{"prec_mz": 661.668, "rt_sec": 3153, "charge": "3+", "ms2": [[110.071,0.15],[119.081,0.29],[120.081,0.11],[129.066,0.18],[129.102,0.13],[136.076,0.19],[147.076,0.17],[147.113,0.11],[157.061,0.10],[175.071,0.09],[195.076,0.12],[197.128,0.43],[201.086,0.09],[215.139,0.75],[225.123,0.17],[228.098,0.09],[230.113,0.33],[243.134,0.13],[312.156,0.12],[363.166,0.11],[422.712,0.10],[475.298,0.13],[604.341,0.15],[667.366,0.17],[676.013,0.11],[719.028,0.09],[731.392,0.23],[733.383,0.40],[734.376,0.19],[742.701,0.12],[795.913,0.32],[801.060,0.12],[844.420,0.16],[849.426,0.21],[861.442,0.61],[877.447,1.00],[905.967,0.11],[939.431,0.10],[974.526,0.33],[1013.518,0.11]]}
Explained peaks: imm. Y = 136.076; b2+ = 230.113; y11++ = 667.366; y12++ = 731.392; y13++ = 795.913; y14++ = 877.447
Candidate: TQYEQTLAELNRYTPR (confidence 90%)
Mods: none | Molecular formula: C86H135N25O29 | Theoretical neutral mass: 1981.9858 Da | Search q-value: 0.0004 | Organism: Mus musculus | Residues whose order the peaks leave open: T1-Q2, T6-R16

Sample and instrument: Species in the dataset: Homo sapiens and Mus musculus. Experimental condition: strain: C57BL/6; material: cerebellum; genotype: wild type; extract: whole tissue lysate (8 M urea); method: Orbitrap Exploris 480. Proteolysis was carried out with trypsin. Peptides were fragmented with HCD.